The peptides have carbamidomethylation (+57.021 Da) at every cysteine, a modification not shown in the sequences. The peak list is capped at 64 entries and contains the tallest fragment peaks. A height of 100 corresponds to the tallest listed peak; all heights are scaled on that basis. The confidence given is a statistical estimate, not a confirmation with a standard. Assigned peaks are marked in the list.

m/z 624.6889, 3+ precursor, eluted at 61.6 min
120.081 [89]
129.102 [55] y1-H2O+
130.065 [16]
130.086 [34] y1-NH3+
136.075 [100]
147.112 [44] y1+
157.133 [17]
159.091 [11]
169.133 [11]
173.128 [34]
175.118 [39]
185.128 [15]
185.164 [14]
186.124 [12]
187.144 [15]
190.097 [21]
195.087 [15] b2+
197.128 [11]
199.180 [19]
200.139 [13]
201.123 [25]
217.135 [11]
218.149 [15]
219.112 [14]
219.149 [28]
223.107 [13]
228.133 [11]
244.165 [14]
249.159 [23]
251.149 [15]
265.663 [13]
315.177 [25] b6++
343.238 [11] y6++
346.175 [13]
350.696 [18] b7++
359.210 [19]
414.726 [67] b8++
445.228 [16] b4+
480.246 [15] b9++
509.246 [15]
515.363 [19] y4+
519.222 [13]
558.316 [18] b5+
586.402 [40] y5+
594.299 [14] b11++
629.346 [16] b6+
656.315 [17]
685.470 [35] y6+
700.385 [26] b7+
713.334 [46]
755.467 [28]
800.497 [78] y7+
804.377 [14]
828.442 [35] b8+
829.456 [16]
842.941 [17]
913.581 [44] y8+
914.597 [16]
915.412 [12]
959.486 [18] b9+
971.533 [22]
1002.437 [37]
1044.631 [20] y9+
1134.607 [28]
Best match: HGHLIAAQMLDVAIRVK (secure)
Modifications: none | Theoretical neutral mass: 1871.0564 Da | Precursor mass error: -6.1 ppm | Intensity explained: 42% | Cleavages seen: 12 of 16 | Protein: AP-3 complex subunit delta-1 (AP3D1, O14617) | Protein positions: 433-449 | Species: Homo sapiens | Order not shown by the fragments: H1-G2, H3-L4, I14-V16

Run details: Species: Homo sapiens. Experimental condition: run type: fraction series; strain: HEK293; material: cells; dose: 1 mg peptide; fraction: 06. Digest: trypsin. Method used for fragmentation: HCD.